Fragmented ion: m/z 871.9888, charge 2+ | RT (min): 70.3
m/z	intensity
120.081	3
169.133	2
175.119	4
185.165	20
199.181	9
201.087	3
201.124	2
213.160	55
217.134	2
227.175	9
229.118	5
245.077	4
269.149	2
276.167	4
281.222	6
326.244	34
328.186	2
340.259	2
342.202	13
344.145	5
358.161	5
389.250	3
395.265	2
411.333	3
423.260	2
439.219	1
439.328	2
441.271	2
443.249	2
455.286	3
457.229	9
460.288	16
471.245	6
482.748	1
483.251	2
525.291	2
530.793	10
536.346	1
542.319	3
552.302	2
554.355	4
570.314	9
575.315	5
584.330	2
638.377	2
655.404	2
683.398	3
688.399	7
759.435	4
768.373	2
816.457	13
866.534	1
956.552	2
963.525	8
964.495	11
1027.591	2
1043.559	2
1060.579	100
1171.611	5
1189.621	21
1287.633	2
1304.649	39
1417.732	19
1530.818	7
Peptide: VLLLDEPFGALDALTR [99%]
PTMs: none
Calculated monoisotopic mass: 1741.9614 Da
Precursor error: +0.9 ppm
Cleavages seen: 14 of 15
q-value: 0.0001
Order taken from the database: V1-L2
What each peak is: 120.081 F immonium, 175.119 y1, 185.165 a2, 199.181 int(LL-CO), 201.124 int(LD-CO), 213.160 b2, 227.175 int(LL), 229.118 int(LD), 245.077 int(DE), 276.167 y2, 326.244 b3, 340.259 int(LLL), 342.202 int(LLD), 358.161 int(LDE), 389.250 y3, 411.333 a4, 439.328 b4, 455.286 int(LLLD), 460.288 y4, 471.245 int(LLDE), 530.793 y10²⁺, 536.346 b5-H2O, 554.355 b5, 575.315 y5, 655.404 a6, 683.398 b6, 688.399 y6, 759.435 y7, 816.457 y8, 963.525 y9, 1043.559 y10-NH3, 1060.579 y10, 1171.611 y11-H2O, 1189.621 y11, 1287.633 y12-NH3, 1304.649 y12, 1417.732 y13, 1530.818 y14

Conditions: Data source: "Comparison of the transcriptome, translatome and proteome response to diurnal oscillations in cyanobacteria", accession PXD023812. The sample is from Synechocystis sp. PCC 6803 substr. GT-I. Sample conditions: strain: PCC 6803 substrain GT-I; material: cells; medium: BG-11; setting: turbidostat photobioreactor, artificial day-night light regime, 7% CO2. Enzyme: trypsin. The fragmentation method was HCD, and the measurements were made on Q Exactive HF.